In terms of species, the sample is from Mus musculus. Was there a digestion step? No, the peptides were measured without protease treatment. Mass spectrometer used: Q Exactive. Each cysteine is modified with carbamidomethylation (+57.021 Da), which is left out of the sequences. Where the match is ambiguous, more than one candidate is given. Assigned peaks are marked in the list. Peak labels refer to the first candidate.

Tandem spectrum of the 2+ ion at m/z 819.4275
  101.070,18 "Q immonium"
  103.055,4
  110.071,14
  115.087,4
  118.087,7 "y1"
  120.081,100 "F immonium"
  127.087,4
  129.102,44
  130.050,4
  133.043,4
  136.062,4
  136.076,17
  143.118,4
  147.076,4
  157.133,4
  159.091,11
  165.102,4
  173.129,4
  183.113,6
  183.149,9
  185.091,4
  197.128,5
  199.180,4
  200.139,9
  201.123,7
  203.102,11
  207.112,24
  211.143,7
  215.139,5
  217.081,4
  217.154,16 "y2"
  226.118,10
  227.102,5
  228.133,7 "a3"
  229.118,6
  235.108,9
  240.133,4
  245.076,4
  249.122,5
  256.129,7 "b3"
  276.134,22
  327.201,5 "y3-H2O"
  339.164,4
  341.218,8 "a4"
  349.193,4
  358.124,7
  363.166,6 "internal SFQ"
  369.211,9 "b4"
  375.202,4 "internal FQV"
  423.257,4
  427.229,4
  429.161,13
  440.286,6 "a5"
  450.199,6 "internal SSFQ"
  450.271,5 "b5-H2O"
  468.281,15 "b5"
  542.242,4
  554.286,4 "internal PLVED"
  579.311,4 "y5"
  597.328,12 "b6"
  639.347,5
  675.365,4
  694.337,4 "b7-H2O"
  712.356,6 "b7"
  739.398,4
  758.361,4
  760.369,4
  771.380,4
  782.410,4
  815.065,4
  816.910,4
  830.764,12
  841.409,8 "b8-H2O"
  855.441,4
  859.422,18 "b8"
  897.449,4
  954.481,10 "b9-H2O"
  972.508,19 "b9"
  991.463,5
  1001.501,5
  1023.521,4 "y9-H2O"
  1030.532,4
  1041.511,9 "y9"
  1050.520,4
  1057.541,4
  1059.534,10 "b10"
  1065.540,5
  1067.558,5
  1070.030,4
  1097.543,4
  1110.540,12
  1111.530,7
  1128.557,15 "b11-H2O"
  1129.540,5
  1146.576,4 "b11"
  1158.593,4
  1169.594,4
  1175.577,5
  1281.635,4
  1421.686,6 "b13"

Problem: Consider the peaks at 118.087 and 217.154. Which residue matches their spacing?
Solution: gap=99.067; residue=valine (V); residue mass=99.068

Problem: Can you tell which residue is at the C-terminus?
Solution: Residue: valine (V).

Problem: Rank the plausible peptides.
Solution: TGPLVEDFLSSFQVV, probability 0.99

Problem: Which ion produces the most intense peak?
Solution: The peak at m/z 120.081 is the ion F immonium, which here means the immonium ion of phenylalanine.

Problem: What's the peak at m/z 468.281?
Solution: Peak at m/z 468.281, assigned b5: the first 5 residues (TGPLV), charge 1+.